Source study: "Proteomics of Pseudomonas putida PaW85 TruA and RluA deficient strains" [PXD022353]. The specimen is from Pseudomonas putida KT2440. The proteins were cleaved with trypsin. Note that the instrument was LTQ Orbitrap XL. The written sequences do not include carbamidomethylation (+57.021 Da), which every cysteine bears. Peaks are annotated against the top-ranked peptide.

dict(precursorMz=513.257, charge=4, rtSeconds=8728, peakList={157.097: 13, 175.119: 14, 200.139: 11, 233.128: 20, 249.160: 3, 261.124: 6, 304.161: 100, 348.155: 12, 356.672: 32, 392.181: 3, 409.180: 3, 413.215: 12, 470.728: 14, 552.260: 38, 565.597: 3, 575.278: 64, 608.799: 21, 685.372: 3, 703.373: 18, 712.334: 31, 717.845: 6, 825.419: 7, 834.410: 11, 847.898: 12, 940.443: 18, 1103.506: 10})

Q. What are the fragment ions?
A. 175.119: y1 +R | 304.161: y2 +E | 575.278: y5 +GVD | 712.334: y6 +H | 356.672: y6²⁺ | 825.419: y7 +L | 413.215: y7²⁺ | 940.443: y8 +D | 470.728: y8²⁺ | 1103.506: y9 +Y | 552.260: y9²⁺ | 608.799: y10²⁺ +L | 717.845: y12²⁺ +SM | 847.898: y14²⁺ +PY | 565.597: y14³⁺ | 157.097: b2 +GV | 703.373: b7 | 834.410: b8 +M | 348.155: y6-NH3²⁺ | 685.372: b7-H2O | 200.139: a3 | 233.128: int(PY-CO) | 261.124: int(PY) | 392.181: int(LYD) | 409.180: int(HGVD)

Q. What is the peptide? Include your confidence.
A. GVAKPYSMLYDLHGVDER [99%]

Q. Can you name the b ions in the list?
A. b2, b7 and b8.

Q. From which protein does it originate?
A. NADH-quinone oxidoreductase subunit C/D (nuoC, Q88FH5), residues 60 to 77.

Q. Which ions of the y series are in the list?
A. y1, y2, y5, y6, y7, y8, y9, y10, y12 and y14.